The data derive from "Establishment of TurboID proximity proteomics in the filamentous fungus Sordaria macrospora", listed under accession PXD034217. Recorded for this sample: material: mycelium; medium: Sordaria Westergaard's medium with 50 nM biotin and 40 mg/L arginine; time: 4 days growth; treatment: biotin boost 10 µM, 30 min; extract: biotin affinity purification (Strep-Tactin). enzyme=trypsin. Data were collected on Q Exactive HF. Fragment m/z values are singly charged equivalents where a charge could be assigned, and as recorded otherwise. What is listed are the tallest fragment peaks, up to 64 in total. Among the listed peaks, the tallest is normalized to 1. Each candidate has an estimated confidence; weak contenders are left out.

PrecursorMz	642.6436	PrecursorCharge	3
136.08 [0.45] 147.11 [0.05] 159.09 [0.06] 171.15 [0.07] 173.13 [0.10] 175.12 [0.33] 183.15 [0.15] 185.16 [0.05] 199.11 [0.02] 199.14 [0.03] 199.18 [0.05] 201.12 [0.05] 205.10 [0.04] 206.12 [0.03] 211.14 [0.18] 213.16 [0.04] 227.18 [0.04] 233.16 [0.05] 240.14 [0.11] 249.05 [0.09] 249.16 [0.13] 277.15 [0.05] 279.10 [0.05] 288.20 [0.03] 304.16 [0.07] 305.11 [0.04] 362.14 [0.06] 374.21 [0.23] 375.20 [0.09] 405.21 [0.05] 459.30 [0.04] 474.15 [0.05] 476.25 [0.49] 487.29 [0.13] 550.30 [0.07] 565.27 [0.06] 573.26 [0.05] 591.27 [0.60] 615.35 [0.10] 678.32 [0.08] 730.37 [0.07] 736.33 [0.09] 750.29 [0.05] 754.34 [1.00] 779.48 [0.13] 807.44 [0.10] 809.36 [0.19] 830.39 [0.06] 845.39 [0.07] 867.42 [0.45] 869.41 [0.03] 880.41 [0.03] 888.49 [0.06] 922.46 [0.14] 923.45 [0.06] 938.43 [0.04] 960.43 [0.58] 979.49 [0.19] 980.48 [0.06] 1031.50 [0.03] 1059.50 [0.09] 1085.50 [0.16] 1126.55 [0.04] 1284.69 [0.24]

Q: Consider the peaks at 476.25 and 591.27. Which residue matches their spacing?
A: The spacing comes out at 115.02. That corresponds to aspartate (D), residue mass 115.03.

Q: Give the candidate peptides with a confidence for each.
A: PIYLQDDDVLYDTAER - almost certain, 99%

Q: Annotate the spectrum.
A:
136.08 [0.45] [imm Y] 147.11 [0.05] [?] 159.09 [0.06] [?] 171.15 [0.07] [?] 173.13 [0.10] [?] 175.12 [0.33] [y1+] 183.15 [0.15] [a2+] 185.16 [0.05] [internal VL-CO] 199.11 [0.02] [?] 199.14 [0.03] [?] 199.18 [0.05] [?] 201.12 [0.05] [?] 205.10 [0.04] [?] 206.12 [0.03] [?] 211.14 [0.18] [b2+] 213.16 [0.04] [internal VL] 227.18 [0.04] [?] 233.16 [0.05] [?] 240.14 [0.11] [?] 249.05 [0.09] [?] 249.16 [0.13] [internal IY-CO] 277.15 [0.05] [internal IY] 279.10 [0.05] [internal YD] 288.20 [0.03] [?] 304.16 [0.07] [y2+] 305.11 [0.04] [?] 362.14 [0.06] [?] 374.21 [0.23] [b3+] 375.20 [0.09] [y3+] 405.21 [0.05] [internal YLQ] 459.30 [0.04] [a4+] 474.15 [0.05] [internal QDDD] 476.25 [0.49] [y4+] 487.29 [0.13] [b4+] 550.30 [0.07] [?] 565.27 [0.06] [?] 573.26 [0.05] [y5-H2O+] 591.27 [0.60] [y5+] 615.35 [0.10] [b5+] 678.32 [0.08] [?] 730.37 [0.07] [b6+] 736.33 [0.09] [y6-H2O+] 750.29 [0.05] [?] 754.34 [1.00] [y6+] 779.48 [0.13] [?] 807.44 [0.10] [?] 809.36 [0.19] [?] 830.39 [0.06] [?] 845.39 [0.07] [?] 867.42 [0.45] [y7+] 869.41 [0.03] [?] 880.41 [0.03] [?] 888.49 [0.06] [?] 922.46 [0.14] [?] 923.45 [0.06] [?] 938.43 [0.04] [?] 960.43 [0.58] [b8+] 979.49 [0.19] [?] 980.48 [0.06] [?] 1031.50 [0.03] [?] 1059.50 [0.09] [b9+] 1085.50 [0.16] [?] 1126.55 [0.04] [?] 1284.69 [0.24] [?]